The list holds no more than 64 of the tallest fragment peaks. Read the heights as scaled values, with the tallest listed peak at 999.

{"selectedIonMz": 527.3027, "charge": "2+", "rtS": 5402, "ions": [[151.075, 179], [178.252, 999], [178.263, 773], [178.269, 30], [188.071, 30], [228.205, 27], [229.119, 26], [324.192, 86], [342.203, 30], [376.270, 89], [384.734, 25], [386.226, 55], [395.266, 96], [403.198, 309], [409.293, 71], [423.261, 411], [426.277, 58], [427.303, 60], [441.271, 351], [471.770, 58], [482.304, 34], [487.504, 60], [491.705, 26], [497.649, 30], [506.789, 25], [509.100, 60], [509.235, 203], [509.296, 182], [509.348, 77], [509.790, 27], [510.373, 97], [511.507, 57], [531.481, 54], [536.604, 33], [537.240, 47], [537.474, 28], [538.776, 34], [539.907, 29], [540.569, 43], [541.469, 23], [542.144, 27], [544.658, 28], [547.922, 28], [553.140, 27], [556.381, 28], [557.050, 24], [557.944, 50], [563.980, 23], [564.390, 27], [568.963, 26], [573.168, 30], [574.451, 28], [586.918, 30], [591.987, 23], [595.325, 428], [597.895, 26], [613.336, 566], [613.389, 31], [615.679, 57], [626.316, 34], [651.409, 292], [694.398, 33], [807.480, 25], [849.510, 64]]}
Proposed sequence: EVIVPLPTW [99%]
PTMs: none | Chemical formula: C52H80N10O13 | Precursor error: +0.2 ppm | Explained intensity: 38% | Cleavages seen: 5 of 8 | Source protein: ATPase MORC2 (MORC2, Q9Y6X9) | Protein positions: 142-150 | Measured neutral mass: 1052.591 Da
What each peak is: y3 403.198 | y5 613.336 | b2 229.119 | b3 342.203 | b4 441.271 | b6 651.409 | b8 849.510 | y5-H2O 595.325 | y6-H2O 694.398 | y7-H2O 807.480 | b3-H2O 324.192 | b4-H2O 423.261

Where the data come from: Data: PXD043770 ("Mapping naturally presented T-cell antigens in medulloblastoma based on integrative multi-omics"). The specimen is from Homo sapiens. Sample conditions: material: brain tumor tissue; clinical group: medulloblastoma; extract: HLA class I immunoprecipitation (W6/32). The peptides went into the measurement without being digested by a protease. How were the spectra acquired? On Orbitrap Fusion Lumos, using CID.